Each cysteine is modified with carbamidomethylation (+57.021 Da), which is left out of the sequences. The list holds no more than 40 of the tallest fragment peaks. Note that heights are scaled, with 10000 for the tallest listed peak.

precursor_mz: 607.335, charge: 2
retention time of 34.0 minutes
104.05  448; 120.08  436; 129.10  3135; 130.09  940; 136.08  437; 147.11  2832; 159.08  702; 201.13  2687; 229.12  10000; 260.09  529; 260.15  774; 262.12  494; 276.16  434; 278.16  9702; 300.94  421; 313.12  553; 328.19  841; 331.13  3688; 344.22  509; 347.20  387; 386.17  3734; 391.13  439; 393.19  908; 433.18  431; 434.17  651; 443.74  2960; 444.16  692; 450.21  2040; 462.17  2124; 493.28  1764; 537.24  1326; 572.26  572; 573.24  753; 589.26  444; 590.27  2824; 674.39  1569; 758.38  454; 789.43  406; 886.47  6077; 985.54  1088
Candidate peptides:
1) VEVPDERLEK: high, 99%
Modified residues: none | Elemental formula: C52H88N14O19 | Calculated monoisotopic mass: 1212.6350 Da | Share of listed intensity explained: 48% | Backbone bonds with an ion: 5 of 9 | Protein: Ribosome-binding ATPase YchF (engD, A0A1D2KFK5) | Position in protein: 44-53 | Species: Brochothrix thermosphacta | Order not shown by the fragments: V1-E2, P4-D5, E6-L8
Identified fragments:
- 129.10: y1-H2O
- 130.09: y1-NH3
- 147.11: y1
- 201.13: a2
- 229.12: b2
- 276.16: y2
- 328.19: b3
- 443.74: y7++
- 493.28: y8++
- 674.39: y5
- 886.47: y7
- 985.54: y8

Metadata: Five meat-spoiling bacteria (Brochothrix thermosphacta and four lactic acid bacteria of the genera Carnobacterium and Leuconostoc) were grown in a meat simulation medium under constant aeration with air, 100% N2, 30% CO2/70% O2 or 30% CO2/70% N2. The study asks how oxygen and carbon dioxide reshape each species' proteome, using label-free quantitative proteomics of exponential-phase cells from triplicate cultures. Sample conditions: material: bacterial cells; medium: meat simulation medium; time: exponential growth phase. Digestion of the proteins employed trypsin. Instrument used: Q Exactive HF-X. Fragmentation used: HCD.